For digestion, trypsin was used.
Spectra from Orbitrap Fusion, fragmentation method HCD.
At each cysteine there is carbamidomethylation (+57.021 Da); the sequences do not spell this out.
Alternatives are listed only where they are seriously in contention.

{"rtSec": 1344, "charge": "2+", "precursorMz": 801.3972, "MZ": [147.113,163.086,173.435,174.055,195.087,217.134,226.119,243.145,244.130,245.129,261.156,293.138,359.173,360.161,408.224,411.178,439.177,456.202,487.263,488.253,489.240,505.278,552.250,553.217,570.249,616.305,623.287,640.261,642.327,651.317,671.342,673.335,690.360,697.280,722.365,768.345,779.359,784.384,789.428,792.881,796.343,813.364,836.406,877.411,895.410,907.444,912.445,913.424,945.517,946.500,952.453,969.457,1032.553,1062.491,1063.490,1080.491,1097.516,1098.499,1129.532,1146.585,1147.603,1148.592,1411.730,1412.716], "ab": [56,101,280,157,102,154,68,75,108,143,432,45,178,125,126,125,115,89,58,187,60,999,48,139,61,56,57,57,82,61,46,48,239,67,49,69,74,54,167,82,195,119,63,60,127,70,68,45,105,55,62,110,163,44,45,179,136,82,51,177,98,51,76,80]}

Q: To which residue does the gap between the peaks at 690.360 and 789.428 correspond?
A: Subtraction gives 99.068, which matches the residue mass of valine (V) (99.068).

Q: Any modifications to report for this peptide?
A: Yes, it has oxidation to kynurenine on W1.

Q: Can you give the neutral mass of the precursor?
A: Multiplying (m/z − 1.00728) by 2 gives a neutral mass of 1600.780 Da.

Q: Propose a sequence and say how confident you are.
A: W[Trp->Kynurenin]AGHNSGVVGQPFNK [strong]

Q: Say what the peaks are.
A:
147.113 → y1
261.156 → y2
408.224 → y3
505.278 → y4
690.360 → y6
789.428 → y7
945.517 → y9
1032.553 → y10
1146.585 → y11
642.327 → y12^2+
1411.730 → y14
456.202 → b4
570.249 → b5
813.364 → b8
912.445 → b9
969.457 → b10
1097.516 → b11
243.145 → y2-H2O
244.130 → y2-NH3
488.253 → y4-NH3
616.305 → y5-NH3
673.335 → y6-NH3
553.217 → b5-NH3
697.280 → b7-NH3
796.343 → b8-NH3
895.410 → b9-NH3
1080.491 → b11-NH3
163.086 → a1
792.881 → parent-NH3^2+
195.087 → internal GH
217.134 → internal PF-CO
226.119 → internal QP
245.129 → internal PF
359.173 → internal PFN

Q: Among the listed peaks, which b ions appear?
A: b4, b5, b8, b9, b10 and b11.

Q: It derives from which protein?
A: Major outer membrane protein (HMPREF0397_1003, D5RCR8), residues 200 to 214.

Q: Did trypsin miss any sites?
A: None were missed.